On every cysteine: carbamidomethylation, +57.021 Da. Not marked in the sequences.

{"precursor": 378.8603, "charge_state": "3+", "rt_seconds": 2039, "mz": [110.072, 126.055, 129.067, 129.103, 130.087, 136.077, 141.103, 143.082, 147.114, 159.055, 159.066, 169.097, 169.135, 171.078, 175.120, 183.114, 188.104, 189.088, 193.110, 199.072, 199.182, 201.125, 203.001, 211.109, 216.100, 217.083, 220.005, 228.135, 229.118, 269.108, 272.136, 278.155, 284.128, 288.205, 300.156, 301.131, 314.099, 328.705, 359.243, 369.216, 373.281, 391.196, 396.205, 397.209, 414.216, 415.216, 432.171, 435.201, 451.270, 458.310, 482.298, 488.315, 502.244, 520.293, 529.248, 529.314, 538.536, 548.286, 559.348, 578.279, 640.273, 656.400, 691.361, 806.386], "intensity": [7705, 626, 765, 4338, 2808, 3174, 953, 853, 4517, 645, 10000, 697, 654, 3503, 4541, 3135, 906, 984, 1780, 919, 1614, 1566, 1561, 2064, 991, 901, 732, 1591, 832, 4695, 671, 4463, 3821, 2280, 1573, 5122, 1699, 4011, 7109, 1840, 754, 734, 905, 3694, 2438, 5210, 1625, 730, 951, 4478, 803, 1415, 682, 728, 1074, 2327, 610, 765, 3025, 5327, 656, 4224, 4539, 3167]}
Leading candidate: LNTDLYHMK
Est. probability: 99%
Modifications: none | Calculated mass: 1133.5539 Da | Mass error: +4.5 ppm | Backbone bonds with an ion: 7 of 8 | Precursor neutral mass: 1133.559 Da | Residues the ladder does not order: L1-N2
Annotated peaks:
110.072	imm. H
578.279	y4
415.216	y3
691.361	y5
147.114	y1
278.155	y2
129.103	y1-H2O
136.077	imm. Y
806.386	y6
130.087	y1-NH3
414.216	int. LYH
211.109	b2-NH3
432.171	int. YHM
228.135	b2
502.244	y8-H2O^2+

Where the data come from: Taxonomy: Homo sapiens. The method of fragmentation was HCD.